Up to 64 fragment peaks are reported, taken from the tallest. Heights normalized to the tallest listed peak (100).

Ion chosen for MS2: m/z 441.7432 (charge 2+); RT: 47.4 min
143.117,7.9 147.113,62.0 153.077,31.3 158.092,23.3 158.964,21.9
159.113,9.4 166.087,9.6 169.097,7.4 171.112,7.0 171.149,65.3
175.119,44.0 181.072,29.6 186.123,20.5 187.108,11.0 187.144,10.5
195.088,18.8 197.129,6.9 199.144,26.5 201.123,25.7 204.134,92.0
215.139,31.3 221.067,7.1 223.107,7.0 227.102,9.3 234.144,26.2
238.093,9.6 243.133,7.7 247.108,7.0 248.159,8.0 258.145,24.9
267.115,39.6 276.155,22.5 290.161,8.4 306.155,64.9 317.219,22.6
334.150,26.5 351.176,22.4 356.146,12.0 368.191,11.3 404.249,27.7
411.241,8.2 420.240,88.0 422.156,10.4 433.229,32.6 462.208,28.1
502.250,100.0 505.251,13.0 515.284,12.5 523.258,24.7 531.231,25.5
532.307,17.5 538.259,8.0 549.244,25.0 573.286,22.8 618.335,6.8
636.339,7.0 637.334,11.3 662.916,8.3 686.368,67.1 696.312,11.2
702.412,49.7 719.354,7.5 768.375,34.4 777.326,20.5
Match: [+43.0058]-HGLQSLGK
Chance of being right: 90%
Alternative assignments: none close
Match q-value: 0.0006; Precursor neutral mass: 881.472 Da
Ion assignments:
m/z 147.11: y1
m/z 153.08: a1
m/z 181.07: b1
m/z 186.12: y2-H2O
m/z 187.11: y2-NH3
m/z 204.13: y2
m/z 238.09: b2
m/z 258.15: y5-NH3^2+
m/z 317.22: y3
m/z 351.18: b3
m/z 404.25: y4
m/z 433.23: precursor-NH3^2+
m/z 462.21: b4-NH3
m/z 515.28: y5-NH3
m/z 532.31: y5
m/z 549.24: b5-NH3
m/z 702.41: y7

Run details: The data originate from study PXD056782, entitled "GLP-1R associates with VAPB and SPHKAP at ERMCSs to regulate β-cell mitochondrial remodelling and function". The sample is from Rattus norvegicus. The peptides come from proteins digested with trypsin. Mass spectrometer Q Exactive, fragmentation HCD.